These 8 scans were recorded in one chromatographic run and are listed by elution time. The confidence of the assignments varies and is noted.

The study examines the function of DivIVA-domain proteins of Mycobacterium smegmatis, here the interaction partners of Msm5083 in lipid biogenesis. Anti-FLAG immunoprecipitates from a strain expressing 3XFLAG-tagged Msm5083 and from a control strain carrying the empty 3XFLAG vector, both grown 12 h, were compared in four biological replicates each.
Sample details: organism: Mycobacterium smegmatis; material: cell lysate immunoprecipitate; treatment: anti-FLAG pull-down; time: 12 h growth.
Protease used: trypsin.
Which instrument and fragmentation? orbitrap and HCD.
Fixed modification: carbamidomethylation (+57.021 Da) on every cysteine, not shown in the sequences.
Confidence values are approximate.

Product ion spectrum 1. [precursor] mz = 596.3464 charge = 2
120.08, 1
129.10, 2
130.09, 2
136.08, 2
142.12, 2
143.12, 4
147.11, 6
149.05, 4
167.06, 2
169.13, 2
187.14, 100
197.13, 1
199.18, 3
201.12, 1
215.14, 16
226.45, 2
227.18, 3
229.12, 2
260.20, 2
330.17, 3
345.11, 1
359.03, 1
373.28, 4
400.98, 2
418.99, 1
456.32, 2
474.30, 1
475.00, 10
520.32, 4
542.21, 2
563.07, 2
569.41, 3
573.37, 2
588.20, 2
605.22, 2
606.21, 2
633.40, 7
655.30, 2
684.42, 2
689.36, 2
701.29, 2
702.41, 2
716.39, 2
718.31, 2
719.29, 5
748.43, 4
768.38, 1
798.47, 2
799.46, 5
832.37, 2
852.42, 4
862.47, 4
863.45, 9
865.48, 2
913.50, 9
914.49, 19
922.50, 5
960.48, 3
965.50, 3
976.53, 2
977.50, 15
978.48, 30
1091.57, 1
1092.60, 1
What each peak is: no ion series assigned
Possible identities: no confident match
A peptide near this m/z would explain some peaks: TLDNDIM[+15.9949]LIK, charge 2, m/z 596.32; its peaks: 147.11 y1; 215.14 b2; 260.20 y2; 330.17 b3; 373.28 y3; 520.32 y4; 633.40 y5; 748.43 y6; 862.47 y7; 977.50 y8

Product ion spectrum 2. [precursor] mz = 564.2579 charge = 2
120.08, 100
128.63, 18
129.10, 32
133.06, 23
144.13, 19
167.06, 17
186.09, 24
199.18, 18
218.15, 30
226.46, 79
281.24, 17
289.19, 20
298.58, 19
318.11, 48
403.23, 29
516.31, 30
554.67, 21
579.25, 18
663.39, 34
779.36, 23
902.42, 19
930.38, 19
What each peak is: no ion series assigned
Possible identities: unidentified

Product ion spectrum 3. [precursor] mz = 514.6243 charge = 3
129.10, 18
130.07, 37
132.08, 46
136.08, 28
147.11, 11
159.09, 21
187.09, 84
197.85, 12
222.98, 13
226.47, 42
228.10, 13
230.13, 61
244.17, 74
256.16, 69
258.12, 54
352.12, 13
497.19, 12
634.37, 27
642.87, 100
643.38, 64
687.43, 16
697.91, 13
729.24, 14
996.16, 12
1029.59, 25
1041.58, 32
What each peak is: no ion series assigned
Possible identities: unidentified

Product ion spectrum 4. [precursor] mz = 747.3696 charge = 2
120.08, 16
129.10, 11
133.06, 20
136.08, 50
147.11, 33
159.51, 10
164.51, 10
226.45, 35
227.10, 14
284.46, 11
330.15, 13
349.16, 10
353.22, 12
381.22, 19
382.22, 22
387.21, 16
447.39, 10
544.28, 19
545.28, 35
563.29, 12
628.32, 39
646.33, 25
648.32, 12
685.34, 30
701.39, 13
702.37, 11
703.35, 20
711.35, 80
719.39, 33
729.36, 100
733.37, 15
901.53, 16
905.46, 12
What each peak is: no ion series assigned
Possible identities: no peptide assigned

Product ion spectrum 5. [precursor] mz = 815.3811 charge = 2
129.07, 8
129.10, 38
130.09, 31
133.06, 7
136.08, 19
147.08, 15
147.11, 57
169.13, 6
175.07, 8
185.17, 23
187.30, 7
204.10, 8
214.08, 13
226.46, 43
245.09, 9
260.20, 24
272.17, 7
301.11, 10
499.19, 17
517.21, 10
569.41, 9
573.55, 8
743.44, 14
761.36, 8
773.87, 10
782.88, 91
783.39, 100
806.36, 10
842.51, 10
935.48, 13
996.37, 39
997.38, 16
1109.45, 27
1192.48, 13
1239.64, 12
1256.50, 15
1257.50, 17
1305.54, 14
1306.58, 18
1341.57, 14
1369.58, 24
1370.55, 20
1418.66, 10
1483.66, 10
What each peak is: no ion series assigned
Possible identities: unassigned

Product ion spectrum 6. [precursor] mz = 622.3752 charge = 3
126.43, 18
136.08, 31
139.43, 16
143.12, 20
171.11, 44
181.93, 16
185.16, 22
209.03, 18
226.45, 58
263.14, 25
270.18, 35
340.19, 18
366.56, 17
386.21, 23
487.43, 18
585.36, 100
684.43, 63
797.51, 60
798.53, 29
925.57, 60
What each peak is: 585.36 y5; 684.43 y6 +V; 797.51 y7 +I; 925.57 y8 +Q; 171.11 b2 +VA; 270.18 b3 +V; 143.12 a2; 340.19 internal PEI
Possible identities:
1. VAVIGTGASAIQIVPEIVK (confidence 90%)
Molecular formula: C85H149N21O25; Calculated mass: 1864.1033 Da; Error: +0.2 ppm; Intensity explained: 58%; Order not shown by the fragments: V1-A2, I4-I11, P15-K19

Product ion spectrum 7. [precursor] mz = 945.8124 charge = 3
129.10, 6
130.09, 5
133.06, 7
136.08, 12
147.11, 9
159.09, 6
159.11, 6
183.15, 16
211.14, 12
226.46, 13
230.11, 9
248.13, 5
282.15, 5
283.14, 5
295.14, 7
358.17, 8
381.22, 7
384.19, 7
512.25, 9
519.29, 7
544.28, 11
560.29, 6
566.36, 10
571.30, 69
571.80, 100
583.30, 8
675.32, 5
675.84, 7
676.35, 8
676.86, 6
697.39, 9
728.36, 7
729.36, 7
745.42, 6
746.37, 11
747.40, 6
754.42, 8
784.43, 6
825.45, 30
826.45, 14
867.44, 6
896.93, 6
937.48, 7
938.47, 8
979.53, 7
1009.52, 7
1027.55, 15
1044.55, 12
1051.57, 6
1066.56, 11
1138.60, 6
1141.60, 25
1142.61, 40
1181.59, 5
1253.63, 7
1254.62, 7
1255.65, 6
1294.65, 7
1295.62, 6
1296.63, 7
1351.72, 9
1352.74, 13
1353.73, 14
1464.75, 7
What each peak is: no ion series assigned
Possible identities: none found

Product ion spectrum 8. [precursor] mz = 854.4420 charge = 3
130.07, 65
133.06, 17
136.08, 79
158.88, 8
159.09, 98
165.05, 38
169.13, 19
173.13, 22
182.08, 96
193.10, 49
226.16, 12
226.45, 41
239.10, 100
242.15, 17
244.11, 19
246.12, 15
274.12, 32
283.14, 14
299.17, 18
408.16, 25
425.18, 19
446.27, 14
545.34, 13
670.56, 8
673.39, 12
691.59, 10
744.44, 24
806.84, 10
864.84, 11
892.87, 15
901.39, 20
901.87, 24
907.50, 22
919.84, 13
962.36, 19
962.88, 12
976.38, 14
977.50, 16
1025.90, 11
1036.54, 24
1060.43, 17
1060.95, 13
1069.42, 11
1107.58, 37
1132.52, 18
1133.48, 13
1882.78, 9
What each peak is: 446.27 y4; 545.34 y5 +V; 673.39 y6 +Q; 744.44 y7 +A; 907.50 y8 +Y; 1036.54 y9 +E; 1107.58 y10 +A; 173.13 a2; 283.14 internal PAN; 299.17 internal AQV; 136.08 Imm-Y
Possible identities:
1. TVTVDDLTIDPANVAEYAQVTGLR (confidence 90%)
Molecular formula: C111H181N29O40; Calculated mass: 2560.3021 Da; Error: +0.8 ppm; Intensity explained: 23%; Order not shown by the fragments: T1-V14, T21-R24